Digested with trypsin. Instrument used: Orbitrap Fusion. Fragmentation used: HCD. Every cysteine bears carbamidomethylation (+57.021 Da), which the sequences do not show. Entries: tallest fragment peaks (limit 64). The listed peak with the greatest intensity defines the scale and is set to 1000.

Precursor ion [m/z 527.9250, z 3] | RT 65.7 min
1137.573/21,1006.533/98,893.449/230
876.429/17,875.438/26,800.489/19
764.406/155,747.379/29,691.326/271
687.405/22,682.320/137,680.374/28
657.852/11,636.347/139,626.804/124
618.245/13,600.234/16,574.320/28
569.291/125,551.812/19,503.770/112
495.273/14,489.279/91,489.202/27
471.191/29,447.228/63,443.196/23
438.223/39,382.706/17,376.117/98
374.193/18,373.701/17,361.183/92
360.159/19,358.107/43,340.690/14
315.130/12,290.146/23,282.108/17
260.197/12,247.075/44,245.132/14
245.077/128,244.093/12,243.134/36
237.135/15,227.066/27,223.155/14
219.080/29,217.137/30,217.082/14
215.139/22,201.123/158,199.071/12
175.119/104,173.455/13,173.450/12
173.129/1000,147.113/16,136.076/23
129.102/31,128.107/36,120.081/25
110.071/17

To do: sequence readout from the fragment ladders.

The precursor ion (m/z 527.9250, charge 3+) has a neutral mass of 1580.753 Da.

Starting from water plus a proton (19.018), the y series reads from the C-terminus:
y1 175.119: +156.101 = R
y2 290.146: +115.027 = D
y3 361.183: +71.037 = A
y4 489.279: +128.096 = K
y5 636.347: +147.068 = F
y6 764.406: +128.059 = Q
y7 893.449: +129.043 = E
y8 1006.533: +113.084 = L/I
y9 1137.573: +131.040 = M
From the last y ion to the whole peptide (MH+): 444.19 = an unread stretch

The steps fix {444.19}MLEQFKADR, where a mass stands for residues that they leave open. Leu and Ile weigh the same, so both are written L.

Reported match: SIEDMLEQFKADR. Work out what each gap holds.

Gap 444.19 -> SIED (444.186)
The whole peptide comes to 1580.750 Da, against 1580.753 measured.

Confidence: 99%
Labelled peaks: immonium F (120.081), a(2) (173.129), y(1) (175.119), b(2) (201.123), internal-IE-CO (215.139), internal-ED-CO (217.082), internal-ML-CO (217.137), internal-DM-CO (219.080), internal-ED-H2O (227.066), internal-IE (243.134), internal-ED (245.077), internal-ML (245.132), internal-DM (247.075), y(2) (290.146), internal-EDM-H2O (358.107), internal-DML (360.159), y(3) (361.183), y(6)-H2O++ (373.701), y(6)-NH3++ (374.193), internal-EDM (376.117), y(6)++ (382.706), y(7)-H2O++ (438.223), y(7)++ (447.228), internal-IEDM (489.202), y(4) (489.279), y(8)++ (503.770), y(9)++ (569.291), y(10)++ (626.804), y(5) (636.347), y(11)-H2O++ (682.320), y(11)++ (691.326), y(6)-NH3 (747.379), y(6) (764.406), y(7)-H2O (875.438), y(7)-NH3 (876.429), y(7) (893.449), y(8) (1006.533), y(9) (1137.573)